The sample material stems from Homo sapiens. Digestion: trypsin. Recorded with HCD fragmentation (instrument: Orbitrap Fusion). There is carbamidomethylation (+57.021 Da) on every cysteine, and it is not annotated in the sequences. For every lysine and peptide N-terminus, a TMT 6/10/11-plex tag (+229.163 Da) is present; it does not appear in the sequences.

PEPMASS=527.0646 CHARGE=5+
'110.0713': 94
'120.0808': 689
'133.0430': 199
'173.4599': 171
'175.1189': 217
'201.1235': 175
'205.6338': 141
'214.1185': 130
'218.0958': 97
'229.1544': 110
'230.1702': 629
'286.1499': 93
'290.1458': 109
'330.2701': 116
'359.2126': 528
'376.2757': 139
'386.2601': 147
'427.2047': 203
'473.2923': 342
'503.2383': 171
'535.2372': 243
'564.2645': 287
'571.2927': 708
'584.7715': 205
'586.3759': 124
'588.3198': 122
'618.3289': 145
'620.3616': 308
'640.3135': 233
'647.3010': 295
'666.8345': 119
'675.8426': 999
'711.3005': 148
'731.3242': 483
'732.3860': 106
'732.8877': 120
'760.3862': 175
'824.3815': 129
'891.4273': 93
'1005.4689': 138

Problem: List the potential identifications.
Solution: EPDCFKDIVNMLM[Oxidation]HHDR
Reliability: 98%
Competing matches: nothing close

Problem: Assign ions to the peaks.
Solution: b_7^2 (675.8426) | b_3 (571.2927) | F immonium (120.0808) | intact tag (230.1702) | b_1 (359.2126) | b_4 (731.3242) | internal KD (473.2923) | internal FKD (620.3616) | y_5-CH4SO (647.3010) | y_4 (564.2645) | y_8^2 (535.2372) | y_1 (175.1189) | y_9^2 (584.7715) | y_3 (427.2047) | C(cam) immonium (133.0430) | y_6-CH4SO (760.3862) | y_8-CH4SO^2 (503.2383) | y_5 (711.3005) | b_6^2 (618.3289) | y_8-CH4SO (1005.4689) | internal VN (214.1185) | y_6 (824.3815) | internal KDI (586.3759) | b_8^2 M+1 (732.8877) | b_7-H2O^2 (666.8345) | y_2 (290.1458) | b_8^2 (732.3860) | H immonium (110.0713) | y_7-CH4SO (891.4273)

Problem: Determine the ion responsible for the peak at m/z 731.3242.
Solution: m/z 731.3242, ion b_4, the first 4 residues (EPDC), charge 1+.